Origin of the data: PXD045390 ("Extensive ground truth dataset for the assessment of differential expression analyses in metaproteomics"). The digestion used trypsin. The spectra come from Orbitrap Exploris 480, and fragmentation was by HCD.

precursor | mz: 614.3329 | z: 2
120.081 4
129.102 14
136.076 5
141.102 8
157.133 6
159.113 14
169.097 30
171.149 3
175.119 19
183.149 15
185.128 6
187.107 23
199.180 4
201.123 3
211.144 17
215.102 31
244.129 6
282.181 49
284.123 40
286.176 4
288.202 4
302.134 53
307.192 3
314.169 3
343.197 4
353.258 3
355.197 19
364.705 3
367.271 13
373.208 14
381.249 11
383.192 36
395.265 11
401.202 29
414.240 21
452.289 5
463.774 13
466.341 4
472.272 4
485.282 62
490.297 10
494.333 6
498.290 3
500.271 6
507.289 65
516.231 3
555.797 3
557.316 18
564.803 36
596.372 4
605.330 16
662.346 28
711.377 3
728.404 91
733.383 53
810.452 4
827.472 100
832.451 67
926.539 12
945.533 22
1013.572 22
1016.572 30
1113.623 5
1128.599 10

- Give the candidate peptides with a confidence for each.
  VDSVVDKPNVR (0.90)

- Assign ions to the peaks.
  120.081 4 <?>
129.102 14 <?>
136.076 5 <?>
141.102 8 <?>
157.133 6 <?>
159.113 14 <?>
169.097 30 <?>
171.149 3 <?>
175.119 19 <y(1)>
183.149 15 <?>
185.128 6 <?>
187.107 23 <a(2)>
199.180 4 <?>
201.123 3 <?>
211.144 17 <?>
215.102 31 <b(2)>
244.129 6 <internal-DK>
282.181 49 <?>
284.123 40 <b(3)-18>
286.176 4 <internal-SVV>
288.202 4 <?>
302.134 53 <b(3)>
307.192 3 <y(5)^2>
314.169 3 <internal-VVD>
343.197 4 <internal-VDK>
353.258 3 <?>
355.197 19 <?>
364.705 3 <y(6)^2>
367.271 13 <?>
373.208 14 <a(4)>
381.249 11 <?>
383.192 36 <b(4)-18>
395.265 11 <?>
401.202 29 <b(4)>
414.240 21 <y(7)^2>
452.289 5 <?>
463.774 13 <y(8)^2>
466.341 4 <?>
472.272 4 <?>
485.282 62 <y(4)>
490.297 10 <?>
494.333 6 <?>
498.290 3 <?>
500.271 6 <b(5)>
507.289 65 <y(9)^2>
516.231 3 <?>
555.797 3 <y(10)-18^2>
557.316 18 <?>
564.803 36 <y(10)^2>
596.372 4 <?>
605.330 16 <precursor-18^2>
662.346 28 <?>
711.377 3 <y(6)-17>
728.404 91 <y(6)>
733.383 53 <?>
810.452 4 <y(7)-17>
827.472 100 <y(7)>
832.451 67 <?>
926.539 12 <y(8)>
945.533 22 <?>
1013.572 22 <y(9)>
1016.572 30 <?>
1113.623 5 <?>
1128.599 10 <y(10)>

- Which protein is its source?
  Outer membrane basic lipo-protein (RL0196, Q1MMW7, Rhizobium johnstonii), residues 110 to 120 (shared; other genes: 11).

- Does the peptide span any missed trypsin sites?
  Missed cleavages: none.

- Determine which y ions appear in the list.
  y1, y4, y5, y6, y7, y8, y9 and y10.